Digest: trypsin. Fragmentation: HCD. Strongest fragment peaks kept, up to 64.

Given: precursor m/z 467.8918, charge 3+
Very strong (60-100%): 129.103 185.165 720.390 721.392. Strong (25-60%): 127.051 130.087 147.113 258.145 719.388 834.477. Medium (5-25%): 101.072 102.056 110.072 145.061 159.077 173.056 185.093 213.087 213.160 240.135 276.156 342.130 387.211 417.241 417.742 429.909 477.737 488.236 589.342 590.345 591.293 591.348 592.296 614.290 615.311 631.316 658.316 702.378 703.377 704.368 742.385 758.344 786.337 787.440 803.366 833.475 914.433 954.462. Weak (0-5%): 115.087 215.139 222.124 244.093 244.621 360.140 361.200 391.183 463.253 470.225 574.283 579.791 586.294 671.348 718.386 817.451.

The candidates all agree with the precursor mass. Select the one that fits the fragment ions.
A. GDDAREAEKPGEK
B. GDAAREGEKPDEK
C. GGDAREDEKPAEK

Option: B; peptide: GDAAREGEKPDEK. Matches (b and y ions) = 4 for A, 11 for B and 2 for C.

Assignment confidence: very high
Ion assignments:
* 102.056 = immonium E
* 129.103 = y1-H2O+
* 130.087 = y1-NH3+
* 145.061 = a2+
* 147.113 = y1+
* 173.056 = b2+
* 244.093 = b3+
* 244.621 = y4++
* 258.145 = y2-H2O+
* 276.156 = y2+
* 342.130 = int PDE
* 391.183 = y3+
* 470.225 = y4-H2O+
* 488.236 = y4+
* 579.791 = y10++
* 615.311 = y11++
* 758.344 = a8+
* 786.337 = b8+
* 914.433 = b9+